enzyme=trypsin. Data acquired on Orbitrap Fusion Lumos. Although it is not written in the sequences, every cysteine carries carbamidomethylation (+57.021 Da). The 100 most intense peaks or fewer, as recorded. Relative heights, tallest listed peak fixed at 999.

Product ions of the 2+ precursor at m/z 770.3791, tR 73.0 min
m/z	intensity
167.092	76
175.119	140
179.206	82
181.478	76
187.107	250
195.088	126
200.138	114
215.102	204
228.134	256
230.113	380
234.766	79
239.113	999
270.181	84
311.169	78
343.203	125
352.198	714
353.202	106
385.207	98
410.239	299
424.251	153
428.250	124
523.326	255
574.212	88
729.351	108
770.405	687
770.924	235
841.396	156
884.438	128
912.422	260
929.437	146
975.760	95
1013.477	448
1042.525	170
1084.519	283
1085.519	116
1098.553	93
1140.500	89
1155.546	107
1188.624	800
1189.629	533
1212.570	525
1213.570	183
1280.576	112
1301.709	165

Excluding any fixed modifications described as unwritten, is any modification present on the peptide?
Negative.

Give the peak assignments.
y1 +R 175.119 | y6 841.396 | y7 +A 912.422 | y8 +T 1013.477 | y9 +A 1084.519 | y10 +A 1155.546 | y11 +G 1212.570 | b2 +DV 215.102 | b4 +IG 385.207 | a2 187.107 | internal VIG 270.181 | y9+i 1085.519 | y11+i 1213.570

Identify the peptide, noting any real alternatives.
  DVIGAATANQNYFR | 99%

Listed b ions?
b2 and b4.

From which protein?
Cyclic nucleotide-gated channel beta-3 (CNGB3, Q9NQW8), residues 443 to 456.

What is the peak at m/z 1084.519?
Peak at m/z 1084.519, assigned y9: the last 9 residues (ATANQNYFR), charge 1+.

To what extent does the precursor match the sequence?
The computed m/z is 770.3812; the error is therefore -2.7 ppm.